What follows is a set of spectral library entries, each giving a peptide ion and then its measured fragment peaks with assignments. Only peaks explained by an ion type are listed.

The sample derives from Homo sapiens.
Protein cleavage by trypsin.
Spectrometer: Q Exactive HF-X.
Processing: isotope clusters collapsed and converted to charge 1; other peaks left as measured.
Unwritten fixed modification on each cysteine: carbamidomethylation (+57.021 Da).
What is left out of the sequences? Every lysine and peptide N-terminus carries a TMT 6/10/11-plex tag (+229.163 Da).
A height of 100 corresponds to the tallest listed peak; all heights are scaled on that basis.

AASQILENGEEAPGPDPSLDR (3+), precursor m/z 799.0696
102.055 6 imm. E
155.081 7 int. PG
159.076 2 int. AS
172.072 5 int. NG
175.119 26 y1
185.092 4 int. PS
187.071 7 int. GE
213.087 5 int. PD
226.082 3 int. EN-H2O
230.170 12 whole tag
241.082 3 int. EE-H2O
243.134 5 int. LE
244.093 2 int. EN
259.093 3 int. EE
270.108 5 int. GPD
283.104 3 int. ENG-H2O
290.146 2 y2
301.114 7 int. ENG
301.207 4 b1
316.114 3 int. GEE
367.162 15 int. PGPD
372.244 6 b2
413.201 4 int. DPSL
459.276 8 b3
569.325 6 b4-H2O
570.286 6 y5-NH3
587.310 100 y5
672.424 9 a5
700.420 66 b5
813.504 32 b6
856.416 13 y8
936.443 2 y9-NH3
942.546 19 b7
953.469 52 y9
1024.504 8 y10
1056.587 5 b8
1113.610 20 b9
1153.546 3 y11
1225.627 3 b10-NH3
1242.655 3 b10
1371.693 3 b11
Probability: 0.99